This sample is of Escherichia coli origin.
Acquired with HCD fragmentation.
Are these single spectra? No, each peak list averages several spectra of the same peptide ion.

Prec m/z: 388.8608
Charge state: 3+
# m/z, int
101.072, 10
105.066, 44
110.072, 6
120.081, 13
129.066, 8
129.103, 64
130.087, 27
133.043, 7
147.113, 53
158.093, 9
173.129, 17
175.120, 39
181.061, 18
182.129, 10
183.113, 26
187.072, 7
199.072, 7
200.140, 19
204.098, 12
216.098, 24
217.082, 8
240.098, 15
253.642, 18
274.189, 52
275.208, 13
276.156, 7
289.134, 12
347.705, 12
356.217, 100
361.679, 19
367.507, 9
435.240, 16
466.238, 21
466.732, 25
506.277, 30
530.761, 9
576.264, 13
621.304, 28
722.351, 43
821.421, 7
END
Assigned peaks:
147.113	y1 +K
275.208	y2 +K
435.240	y3 +C(+57.02)
506.277	y4 +A
253.642	y4^2
621.304	y5 +D
722.351	y6 +T
361.679	y6^2
821.421	y7 +V
216.098	b2 +SQ
129.103	y1-H2O
130.087	y1-NH3
466.238	y8-H2O^2
466.732	y8-NH3^2
530.761	y9-NH3^2
199.072	b2-NH3
101.072	Imm-Q
133.043	Imm-C(cam)
Proposed peptides:
* SQQVTDAC(+57.02)KK [99%]
Modifications: carbamidomethylation on C8
Elemental formula: C46H81N15O18S
Theoretical neutral mass: 1163.5605 Da
Bonds covered: 8 of 9
Residues the ladder does not order: S1-Q2